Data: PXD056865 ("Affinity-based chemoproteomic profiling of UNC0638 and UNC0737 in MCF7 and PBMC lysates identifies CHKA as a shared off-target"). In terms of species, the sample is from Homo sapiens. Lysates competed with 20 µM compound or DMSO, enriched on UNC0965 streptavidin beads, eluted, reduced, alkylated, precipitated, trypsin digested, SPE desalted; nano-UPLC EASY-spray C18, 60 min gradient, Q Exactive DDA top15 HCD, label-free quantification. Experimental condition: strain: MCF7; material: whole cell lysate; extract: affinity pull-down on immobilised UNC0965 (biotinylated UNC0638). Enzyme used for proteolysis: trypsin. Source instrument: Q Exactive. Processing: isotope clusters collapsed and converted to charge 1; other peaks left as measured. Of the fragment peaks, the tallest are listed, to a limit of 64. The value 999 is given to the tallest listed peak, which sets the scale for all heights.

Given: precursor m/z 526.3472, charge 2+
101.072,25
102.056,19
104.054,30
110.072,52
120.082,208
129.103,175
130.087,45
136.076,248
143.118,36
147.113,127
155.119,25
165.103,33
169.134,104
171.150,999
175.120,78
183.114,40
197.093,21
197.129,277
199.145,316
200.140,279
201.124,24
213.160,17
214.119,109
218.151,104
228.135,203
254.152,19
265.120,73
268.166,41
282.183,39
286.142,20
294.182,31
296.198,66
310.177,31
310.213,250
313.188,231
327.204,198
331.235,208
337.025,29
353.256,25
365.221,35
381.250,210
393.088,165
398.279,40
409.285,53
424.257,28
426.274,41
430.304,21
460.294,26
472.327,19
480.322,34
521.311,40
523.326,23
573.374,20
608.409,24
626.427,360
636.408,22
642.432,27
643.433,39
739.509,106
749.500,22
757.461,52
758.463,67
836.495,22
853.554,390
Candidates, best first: {"VVNIVPVIAK": 0.98}
Formula: C50H90N12O12 | Calculated mass: 1050.6801 Da | Precursor mass error: -0.3 ppm | Protein: Septin-9 (SEPTIN9, Q9UHD8) | Protein positions: 436-445 | Taxon: Homo sapiens | Order not shown by the fragments: V5-P6
Peak annotations: y1 (147.113) | y2 (218.151) | y3 (331.235) | y4 (430.304) | y6 (626.427) | y7 (739.509) | y8 (853.554) | b2 (199.145) | b3 (313.188) | b4 (426.274) | y1-H2O (129.103) | y1-NH3 (130.087) | y2-H2O (200.140) | y2-NH3 (201.124) | a2 (171.150) | a4 (398.279) | internal VP-CO (169.134) | internal VP (197.129) | internal IV (213.160) | internal VN (214.119) | internal NI (228.135) | internal VPV (296.198) | internal IVP (310.213) | internal VNI (327.204) | internal PVIA (381.250) | internal IVPV (409.285) | internal NIVP (424.257)